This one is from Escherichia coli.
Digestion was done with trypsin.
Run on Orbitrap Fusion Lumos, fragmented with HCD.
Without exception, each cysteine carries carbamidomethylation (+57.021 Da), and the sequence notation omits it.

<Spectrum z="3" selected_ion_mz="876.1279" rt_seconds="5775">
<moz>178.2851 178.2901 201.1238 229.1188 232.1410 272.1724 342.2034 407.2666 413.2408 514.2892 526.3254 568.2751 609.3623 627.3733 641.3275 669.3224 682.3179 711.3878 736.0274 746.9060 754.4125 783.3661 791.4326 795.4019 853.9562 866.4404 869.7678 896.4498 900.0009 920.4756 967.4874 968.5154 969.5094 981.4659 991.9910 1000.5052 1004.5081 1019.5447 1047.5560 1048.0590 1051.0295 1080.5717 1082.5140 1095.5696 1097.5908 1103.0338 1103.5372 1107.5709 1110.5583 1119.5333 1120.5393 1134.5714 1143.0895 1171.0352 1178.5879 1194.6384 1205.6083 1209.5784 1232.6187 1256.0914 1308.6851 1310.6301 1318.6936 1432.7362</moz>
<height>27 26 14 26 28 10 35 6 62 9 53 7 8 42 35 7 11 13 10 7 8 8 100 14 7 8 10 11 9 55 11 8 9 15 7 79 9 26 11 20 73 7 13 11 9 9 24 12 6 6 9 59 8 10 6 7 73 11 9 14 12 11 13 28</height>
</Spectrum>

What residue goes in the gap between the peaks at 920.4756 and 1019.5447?
The difference is 99.0691, which corresponds to valine (V), residue mass 99.0684.

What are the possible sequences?
* DLLAITPGENAVNIADVEPASELFK, 99%

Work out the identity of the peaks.
201.1238 -> a2; 229.1188 -> b2; 342.2034 -> b3; 407.2666 -> y3; 413.2408 -> b4; 526.3254 -> b5; 568.2751 -> internal PGENAV; 609.3623 -> b6-H2O; 627.3733 -> b6; 791.4326 -> y7; 920.4756 -> y8; 991.9910 -> y19-NH3++; 1000.5052 -> y19++; 1019.5447 -> y9; 1051.0295 -> y20++; 1095.5696 -> b11; 1107.5709 -> y21++; 1134.5714 -> y10; 1143.0895 -> y22++; 1194.6384 -> b12; 1205.6083 -> y11; 1308.6851 -> b13; 1318.6936 -> y12; 1432.7362 -> y13

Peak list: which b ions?
b2, b3, b4, b5, b6, b11, b12 and b13.